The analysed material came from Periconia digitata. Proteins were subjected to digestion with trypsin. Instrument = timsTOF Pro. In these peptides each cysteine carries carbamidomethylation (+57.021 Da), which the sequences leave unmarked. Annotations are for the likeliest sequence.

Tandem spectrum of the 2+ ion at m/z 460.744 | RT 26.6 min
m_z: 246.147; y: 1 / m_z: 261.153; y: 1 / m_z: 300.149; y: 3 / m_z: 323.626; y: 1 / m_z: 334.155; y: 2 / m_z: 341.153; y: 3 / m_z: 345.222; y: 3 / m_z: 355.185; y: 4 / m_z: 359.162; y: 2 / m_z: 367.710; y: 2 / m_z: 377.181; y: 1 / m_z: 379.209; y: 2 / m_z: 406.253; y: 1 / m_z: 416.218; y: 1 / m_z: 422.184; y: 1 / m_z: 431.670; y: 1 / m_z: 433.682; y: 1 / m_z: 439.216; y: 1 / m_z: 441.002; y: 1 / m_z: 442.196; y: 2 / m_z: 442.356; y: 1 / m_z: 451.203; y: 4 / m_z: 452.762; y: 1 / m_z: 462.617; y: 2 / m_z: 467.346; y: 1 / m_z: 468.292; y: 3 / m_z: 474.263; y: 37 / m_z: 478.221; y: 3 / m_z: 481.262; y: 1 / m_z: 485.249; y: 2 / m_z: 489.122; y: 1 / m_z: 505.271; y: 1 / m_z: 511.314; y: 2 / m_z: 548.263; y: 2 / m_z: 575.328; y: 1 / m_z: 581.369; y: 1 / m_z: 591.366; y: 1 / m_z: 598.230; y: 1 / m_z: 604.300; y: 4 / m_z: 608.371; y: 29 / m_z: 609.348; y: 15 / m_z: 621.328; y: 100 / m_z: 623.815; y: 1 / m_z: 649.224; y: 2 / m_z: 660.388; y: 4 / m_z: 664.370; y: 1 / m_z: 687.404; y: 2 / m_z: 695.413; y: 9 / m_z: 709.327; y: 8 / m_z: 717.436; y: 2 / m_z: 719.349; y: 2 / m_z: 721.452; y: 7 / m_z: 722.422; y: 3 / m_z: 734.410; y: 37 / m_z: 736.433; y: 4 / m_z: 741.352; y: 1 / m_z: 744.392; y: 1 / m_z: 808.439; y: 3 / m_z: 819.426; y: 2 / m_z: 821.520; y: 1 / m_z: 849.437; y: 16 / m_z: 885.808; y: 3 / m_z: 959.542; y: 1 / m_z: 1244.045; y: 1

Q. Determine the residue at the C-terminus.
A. R, that is, arginine.

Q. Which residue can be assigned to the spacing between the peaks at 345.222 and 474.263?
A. For a gap of 129.041, the match is glutamate (E), with residue mass 129.043.

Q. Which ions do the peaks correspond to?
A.
| m/z | ion |
|---|---|
| 345.22 | y3 |
| 474.26 | y4 |
| 621.33 | y5 |
| 734.41 | y6 |
| 367.71 | y6++ |
| 849.44 | y7 |
| 300.15 | b3 |
| 604.30 | y5-NH3 |
| 416.22 | y7-H2O++ |

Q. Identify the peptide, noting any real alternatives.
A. ADLFEVAR, 99%

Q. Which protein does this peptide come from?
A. non-specific serine/threonine protein kinase (PDIGIT_LOCUS1592, A0A9W4U540), residues 542 to 549.

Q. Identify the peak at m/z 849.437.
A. What appears at m/z 849.437 is y7, namely the last 7 residues (DLFEVAR), charge 1+.

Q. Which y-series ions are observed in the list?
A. y3, y4, y5, y6 and y7.